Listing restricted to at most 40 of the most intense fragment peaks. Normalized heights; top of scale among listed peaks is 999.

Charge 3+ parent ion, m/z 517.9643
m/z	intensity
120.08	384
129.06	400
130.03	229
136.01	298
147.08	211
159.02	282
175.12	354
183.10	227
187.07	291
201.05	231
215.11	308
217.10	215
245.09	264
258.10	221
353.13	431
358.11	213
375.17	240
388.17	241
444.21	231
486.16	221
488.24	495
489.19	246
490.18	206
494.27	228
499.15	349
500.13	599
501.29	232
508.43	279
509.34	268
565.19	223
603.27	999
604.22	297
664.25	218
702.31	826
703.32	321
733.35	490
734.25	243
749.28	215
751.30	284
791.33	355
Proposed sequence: [+57.0215]-VPVPDVSVVDLTVR
Certainty: 0.70
Measured neutral mass: 1550.871 Da
Fragment ions:
- y5, 603.27
- y6, 702.31
- y4, 488.24
- b7-H2O, 733.35
- b3, 353.13
- a1, 129.06
- y1, 175.12
- y6 M+1, 703.32
- y5 M+1, 604.22
- b7, 751.30
- b7-H2O M+1, 734.25
- y3, 375.17
- y9++, 494.27
- b5, 565.19
- b6, 664.25
- y3-NH3, 358.11

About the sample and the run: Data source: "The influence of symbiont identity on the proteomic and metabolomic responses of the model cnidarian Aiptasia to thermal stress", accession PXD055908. Sample: Exaiptasia diaphana. The study asks how the identity of the dinoflagellate symbiont (native Breviolum minutum versus non-native Symbiodinium microadriaticum or Durusdinium trenchii) shapes the host proteome and metabolome response of the anemone Aiptasia to heat stress. Inoculated anemones were kept at control temperature or ramped to 32 °C, with 5 replicate jars per symbiont and temperature, and the host fraction was analysed. Sample details: material: host tissue fraction (symbionts removed). The peptides come from proteins digested with trypsin. Measured on Orbitrap Fusion Lumos (HCD). Expect fragment mass errors of up to 0.5 m/z.